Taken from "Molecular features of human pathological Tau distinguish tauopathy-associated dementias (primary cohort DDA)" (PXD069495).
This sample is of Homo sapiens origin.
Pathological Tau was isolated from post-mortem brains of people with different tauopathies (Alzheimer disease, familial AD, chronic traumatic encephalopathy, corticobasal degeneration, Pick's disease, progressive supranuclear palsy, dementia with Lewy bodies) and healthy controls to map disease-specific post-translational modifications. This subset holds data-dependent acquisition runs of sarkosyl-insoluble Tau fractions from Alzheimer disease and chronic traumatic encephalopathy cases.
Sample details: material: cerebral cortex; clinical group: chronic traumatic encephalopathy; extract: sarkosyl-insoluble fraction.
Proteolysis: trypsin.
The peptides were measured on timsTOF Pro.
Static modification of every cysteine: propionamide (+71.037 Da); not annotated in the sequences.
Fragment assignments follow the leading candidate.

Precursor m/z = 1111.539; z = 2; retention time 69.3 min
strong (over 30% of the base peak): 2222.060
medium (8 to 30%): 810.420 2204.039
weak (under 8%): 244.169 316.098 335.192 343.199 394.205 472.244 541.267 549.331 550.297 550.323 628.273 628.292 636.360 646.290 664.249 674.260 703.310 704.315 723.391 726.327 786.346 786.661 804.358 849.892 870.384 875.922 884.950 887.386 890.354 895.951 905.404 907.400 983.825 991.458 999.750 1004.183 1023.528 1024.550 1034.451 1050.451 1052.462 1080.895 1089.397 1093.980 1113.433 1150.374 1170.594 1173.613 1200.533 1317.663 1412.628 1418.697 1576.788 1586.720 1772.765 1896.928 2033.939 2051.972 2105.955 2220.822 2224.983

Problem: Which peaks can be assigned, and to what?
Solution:
  335.192 y3 +TSK
  549.331 y5 +TL
  636.360 y6 +S
  723.391 y7 +S
  810.420 y8 +S
  1023.528 y10 +NV
  1170.594 y11 +F
  1317.663 y12 +F
  1418.697 y13 +T
  1576.788 y15 +GT
  875.922 y16^2 +C
  2051.972 y19 +ATE
  343.199 b4
  472.244 b5 +E
  646.290 b6 +C
  703.310 b7 +G
  804.358 b8 +T
  905.404 b9 +T
  1052.462 b10 +F
  1412.628 b13 +FNV
  1586.720 b15 +SS
  2033.939 y19-H2O
  628.273 b6-H2O
  786.346 b8-H2O
  887.386 b9-H2O
  1034.451 b10-H2O
  2222.060 precursor

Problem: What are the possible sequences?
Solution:
#1 AVATECGTTFFNVSSSTLTSK | confident

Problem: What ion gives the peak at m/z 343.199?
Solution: That peak, m/z 343.199, is b4: the first 4 residues (AVAT), charge 1+.